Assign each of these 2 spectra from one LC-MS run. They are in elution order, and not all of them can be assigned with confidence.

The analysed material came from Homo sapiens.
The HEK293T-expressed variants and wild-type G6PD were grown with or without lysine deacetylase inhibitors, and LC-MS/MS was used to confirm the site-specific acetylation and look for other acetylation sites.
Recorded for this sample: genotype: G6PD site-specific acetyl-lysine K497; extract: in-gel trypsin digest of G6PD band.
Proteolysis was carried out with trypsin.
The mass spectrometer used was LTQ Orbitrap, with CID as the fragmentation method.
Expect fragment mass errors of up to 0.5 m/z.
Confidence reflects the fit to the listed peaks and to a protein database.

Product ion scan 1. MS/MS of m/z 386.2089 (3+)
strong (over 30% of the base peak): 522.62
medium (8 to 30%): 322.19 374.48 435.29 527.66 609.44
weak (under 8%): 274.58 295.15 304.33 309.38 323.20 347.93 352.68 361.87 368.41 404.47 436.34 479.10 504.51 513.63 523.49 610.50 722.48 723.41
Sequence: DRSYLSIFR
Estimated probability: 85%
Intensity explained: 64%
Bonds covered: 2 of 8
From protein: Protein Aster-C (GRAMD1C, Q8IYS0)
Observed mass: 1155.605 Da
What each peak is: 522.62 = y4 or b4 | 435.29 = y3 | 322.19 = y2 | 304.33 = y2-H2O | 436.34 = y3 M+1 | 361.87 = b6++ | 722.48 = b6 | 723.41 = b6 M+1

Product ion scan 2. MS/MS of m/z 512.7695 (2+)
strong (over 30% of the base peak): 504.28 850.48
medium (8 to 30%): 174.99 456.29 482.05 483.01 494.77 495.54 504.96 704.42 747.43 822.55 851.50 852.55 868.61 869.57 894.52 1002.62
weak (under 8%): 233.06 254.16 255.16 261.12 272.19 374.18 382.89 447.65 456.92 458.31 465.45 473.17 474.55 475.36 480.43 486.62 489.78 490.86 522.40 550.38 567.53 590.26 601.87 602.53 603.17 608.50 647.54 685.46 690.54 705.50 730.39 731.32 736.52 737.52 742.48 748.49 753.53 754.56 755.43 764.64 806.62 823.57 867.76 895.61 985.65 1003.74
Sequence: no confident match
Observed mass: 1023.524 Da